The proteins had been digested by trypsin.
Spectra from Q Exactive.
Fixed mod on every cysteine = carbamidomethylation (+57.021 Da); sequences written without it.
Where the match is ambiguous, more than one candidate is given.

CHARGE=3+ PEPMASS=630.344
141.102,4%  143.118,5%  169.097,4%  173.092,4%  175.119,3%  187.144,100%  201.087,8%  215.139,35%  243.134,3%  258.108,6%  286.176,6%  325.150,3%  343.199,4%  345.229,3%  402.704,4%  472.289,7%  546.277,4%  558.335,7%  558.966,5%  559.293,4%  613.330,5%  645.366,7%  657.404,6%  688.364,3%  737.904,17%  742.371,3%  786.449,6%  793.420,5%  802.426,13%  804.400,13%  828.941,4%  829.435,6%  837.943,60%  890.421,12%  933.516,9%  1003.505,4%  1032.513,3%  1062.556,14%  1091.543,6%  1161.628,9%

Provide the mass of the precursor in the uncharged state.
With 1.00728 as the proton mass, (m/z − 1.00728) × 3 = 1888.010 Da.

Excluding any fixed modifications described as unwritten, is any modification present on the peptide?
Nope.

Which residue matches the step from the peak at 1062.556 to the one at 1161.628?
Between the peaks lies a gap of 99.072, matching valine (V), for which the residue mass is 99.068.

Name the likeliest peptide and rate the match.
TLAEGQKVEFEVTRGPK - 99%

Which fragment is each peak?
173.092: int AE-CO; 187.144: a(2); 201.087: int AE; 215.139: b(2); 258.108: int AEG; 286.176: b(3); 558.335: y(5); 558.966: y(15)^3; 645.366: y(11)^2; 657.404: y(6); 737.904: y(13)^2; 786.449: y(7); 793.420: y(14)-H2O^2; 802.426: y(14)^2; 828.941: y(15)-H2O^2; 829.435: y(15)-NH3^2; 837.943: y(15)^2; 933.516: y(8); 1062.556: y(9); 1161.628: y(10)